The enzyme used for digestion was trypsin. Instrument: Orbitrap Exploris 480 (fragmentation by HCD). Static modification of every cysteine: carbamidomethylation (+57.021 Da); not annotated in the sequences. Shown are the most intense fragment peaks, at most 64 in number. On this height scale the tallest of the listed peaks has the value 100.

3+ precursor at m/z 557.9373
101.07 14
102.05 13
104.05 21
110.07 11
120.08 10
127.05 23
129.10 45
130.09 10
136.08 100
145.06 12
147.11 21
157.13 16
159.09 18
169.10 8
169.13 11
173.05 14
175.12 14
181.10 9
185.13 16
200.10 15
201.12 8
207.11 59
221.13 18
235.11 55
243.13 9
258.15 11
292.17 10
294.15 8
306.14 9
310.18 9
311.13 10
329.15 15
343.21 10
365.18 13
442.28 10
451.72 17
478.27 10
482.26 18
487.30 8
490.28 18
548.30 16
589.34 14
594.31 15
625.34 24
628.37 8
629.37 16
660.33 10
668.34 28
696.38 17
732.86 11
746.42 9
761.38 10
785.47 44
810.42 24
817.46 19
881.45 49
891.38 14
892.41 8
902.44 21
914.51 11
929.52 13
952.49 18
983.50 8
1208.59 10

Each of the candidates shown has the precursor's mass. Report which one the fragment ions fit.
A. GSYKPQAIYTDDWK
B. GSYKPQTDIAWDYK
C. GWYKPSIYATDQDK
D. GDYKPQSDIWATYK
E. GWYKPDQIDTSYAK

D = GDYKPQSDIWATYK.

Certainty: 99%
Marked peaks: imm. Y = 136.08 | y1-H2O = 129.10 | y5 = 668.34 | y1 = 147.11 | y4 = 482.26 | imm. W = 159.09 | imm. Q = 101.07 | b2 = 173.05 | b8 = 891.38 | a2 = 145.06 | y11-NH3(2+) = 660.33 | y2-H2O = 292.17 | y1-NH3 = 130.09 | y10 = 1208.59 | y2 = 310.18
Probably mixed in: YAANAFLAM[Oxidation]K [z=2] - b2 = 235.11 | y2 = 294.15 | b3 = 306.14 | y3 = 365.18 | y4 = 478.27 | y5 = 625.34 | y6 = 696.38 | y7 = 810.42 | y8 = 881.45 | y9 = 952.49